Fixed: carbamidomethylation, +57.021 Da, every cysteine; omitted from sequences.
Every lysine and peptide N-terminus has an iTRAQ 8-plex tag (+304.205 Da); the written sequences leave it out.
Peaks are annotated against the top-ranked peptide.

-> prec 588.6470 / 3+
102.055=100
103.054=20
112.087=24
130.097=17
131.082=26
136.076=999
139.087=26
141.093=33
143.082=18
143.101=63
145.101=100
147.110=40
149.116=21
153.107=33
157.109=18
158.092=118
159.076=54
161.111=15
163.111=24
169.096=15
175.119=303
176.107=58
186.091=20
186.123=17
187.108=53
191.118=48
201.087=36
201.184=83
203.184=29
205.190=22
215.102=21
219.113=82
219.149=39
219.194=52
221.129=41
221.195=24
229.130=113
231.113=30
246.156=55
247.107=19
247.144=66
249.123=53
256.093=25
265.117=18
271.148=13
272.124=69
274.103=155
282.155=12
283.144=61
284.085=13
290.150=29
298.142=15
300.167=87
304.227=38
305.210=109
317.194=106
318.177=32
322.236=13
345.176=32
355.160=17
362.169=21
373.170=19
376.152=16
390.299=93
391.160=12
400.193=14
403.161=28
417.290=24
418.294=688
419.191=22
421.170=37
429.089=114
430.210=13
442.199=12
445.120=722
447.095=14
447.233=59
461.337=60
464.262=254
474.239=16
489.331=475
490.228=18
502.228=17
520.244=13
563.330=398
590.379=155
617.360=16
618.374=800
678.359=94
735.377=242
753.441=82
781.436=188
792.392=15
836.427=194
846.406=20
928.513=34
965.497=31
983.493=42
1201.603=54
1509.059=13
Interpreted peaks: 102.06 = imm. E, 112.09 = imm. R-NH3, 131.08 = TG-CO internal, 136.08 = imm. Y, 143.08 = AA internal, 157.11 = y(1)-H2O, 158.09 = y(1)-NH3, 159.08 = TG internal, 175.12 = y(1), 187.11 = DV-CO internal, 191.12 = FA-CO internal, 201.09 = AE internal, 215.10 = DV internal, 219.11 = FA internal, 219.15 = VF-CO internal, 221.13 = FT-CO internal, 229.13 = y(2)-NH3, 231.11 = FT-H2O internal, 246.16 = y(2), 247.14 = VF internal, 249.12 = FT internal, 256.09 = TGD-H2O internal, 272.12 = GDV internal, 274.10 = TGD internal, 290.15 = FAA internal, 300.17 = y(3)-NH3, 305.21 = intact tag, 317.19 = y(3), 318.18 = VFA internal, 362.17 = DVF internal, 373.17 = TGDV internal, 390.30 = a(1), 418.29 = b(1), 419.19 = GDVF internal, 421.17 = FTGD internal, 447.23 = y(4)-NH3, 461.34 = a(2), 464.26 = y(4), 489.33 = b(2), 563.33 = y(5), 590.38 = a(3), 618.37 = b(3), 678.36 = y(6), 735.38 = y(7), 753.44 = a(4), 781.44 = b(4), 836.43 = y(8), 928.51 = b(5), 983.49 = y(9), 1201.60 = b(8)
Peptide: LAEYFTGDVFAAR (0.99)
Modifications: only the fixed ones
Theoretical neutral mass: 1762.9197 Da
Precursor mass error: -0.3 ppm
Explained intensity: 77%
From protein: Exportin-6 (Xpo6, A6I931)
Residues: 567-579
Stretches of unproven order: none

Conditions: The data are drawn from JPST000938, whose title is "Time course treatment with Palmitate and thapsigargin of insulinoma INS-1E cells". Sampled organism(s): Rattus rattus. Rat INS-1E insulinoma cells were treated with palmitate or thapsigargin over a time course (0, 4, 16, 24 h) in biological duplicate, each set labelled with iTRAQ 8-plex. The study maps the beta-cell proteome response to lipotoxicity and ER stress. The sample: material: INS-1E insulinoma cells; strain: INS-1E. Proteins were subjected to digestion with trypsin. Setup: LTQ Orbitrap Velos, HCD.